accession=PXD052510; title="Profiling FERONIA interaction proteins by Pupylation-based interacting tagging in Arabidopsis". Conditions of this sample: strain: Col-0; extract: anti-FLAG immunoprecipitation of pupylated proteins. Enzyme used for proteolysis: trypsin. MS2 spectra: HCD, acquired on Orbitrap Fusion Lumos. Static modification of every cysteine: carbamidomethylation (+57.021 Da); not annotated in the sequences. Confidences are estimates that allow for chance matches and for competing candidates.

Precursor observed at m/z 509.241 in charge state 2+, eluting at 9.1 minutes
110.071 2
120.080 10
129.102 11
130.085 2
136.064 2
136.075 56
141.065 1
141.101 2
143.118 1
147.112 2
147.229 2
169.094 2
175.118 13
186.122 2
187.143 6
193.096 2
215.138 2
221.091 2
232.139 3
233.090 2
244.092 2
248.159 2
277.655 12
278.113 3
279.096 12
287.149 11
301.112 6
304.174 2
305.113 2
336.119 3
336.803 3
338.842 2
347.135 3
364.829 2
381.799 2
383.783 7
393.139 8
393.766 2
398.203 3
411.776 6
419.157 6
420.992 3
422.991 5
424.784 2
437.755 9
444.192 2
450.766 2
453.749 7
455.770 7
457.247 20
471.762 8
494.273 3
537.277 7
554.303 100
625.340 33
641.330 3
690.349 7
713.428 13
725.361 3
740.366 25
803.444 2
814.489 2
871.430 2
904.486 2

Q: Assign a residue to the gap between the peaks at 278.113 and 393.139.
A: The gap comes to 115.026. The residue that fits is aspartate (D), residue mass 115.027.

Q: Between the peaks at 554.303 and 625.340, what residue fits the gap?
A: The spacing comes out at 71.037. That corresponds to alanine (A), residue mass 71.037.

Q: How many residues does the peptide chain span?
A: It has 10 residues.

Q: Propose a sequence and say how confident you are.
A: GGYDAPPQGR 0.99

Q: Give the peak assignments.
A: y1 = 175.118, y2 = 232.139, y4 = 457.247, y5 = 554.303, y5²⁺ = 277.655, y6 = 625.340, y7 = 740.366, b3 = 278.113, b4 = 393.139, y5-NH3 = 537.277, GY-CO internal = 193.096, GY internal = 221.091, YD internal = 279.096, GYD internal = 336.119, imm. Y = 136.075

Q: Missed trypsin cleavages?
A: None.